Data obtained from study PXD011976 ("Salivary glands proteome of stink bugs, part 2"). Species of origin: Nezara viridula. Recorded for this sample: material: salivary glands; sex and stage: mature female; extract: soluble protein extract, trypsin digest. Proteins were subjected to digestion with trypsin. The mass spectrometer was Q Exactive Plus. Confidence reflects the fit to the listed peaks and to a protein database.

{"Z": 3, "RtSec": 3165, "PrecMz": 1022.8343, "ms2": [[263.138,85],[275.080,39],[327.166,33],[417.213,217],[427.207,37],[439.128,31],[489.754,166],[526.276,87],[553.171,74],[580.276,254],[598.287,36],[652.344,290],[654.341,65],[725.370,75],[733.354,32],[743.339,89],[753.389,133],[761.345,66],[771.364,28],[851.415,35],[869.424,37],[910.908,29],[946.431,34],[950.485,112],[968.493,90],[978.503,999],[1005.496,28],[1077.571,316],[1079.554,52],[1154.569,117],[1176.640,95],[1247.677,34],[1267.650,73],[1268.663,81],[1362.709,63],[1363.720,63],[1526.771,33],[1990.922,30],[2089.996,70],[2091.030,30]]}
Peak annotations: y6 652.344, y7 753.389, y9 978.503, y9^2 489.754, y10 1077.571, y11 1176.640, y12 1247.677, y13 1362.709, b4 427.207, b5 526.276, b6 654.341, b7 725.370, b9 869.424, b10 968.493, b11 1154.569, b12 1267.650, b14^2 771.364, b9-18 851.415, b10-18 950.485, internal NC[+57.0215] 275.080, internal PQT 327.166, internal C[+57.0215]YD 439.128, internal NC[+57.0215]YD 553.171, b12 isotope 1268.663, y13 isotope 1363.720
Proposed peptides:
  FAHAVQAGSVWINC[+57.0215]YDAVVPQTPFGGFK [almost certain]
Modifications: carbamidomethylation on C14; Formula: C143H204N36O38S; Calculated monoisotopic mass: 3065.4858 Da; Source protein: Aldehyde dehydrogenase domain-containing protein (NEZAVI_LOCUS10015, A0A9P0HFF3); Precursor neutral mass: 3065.481 Da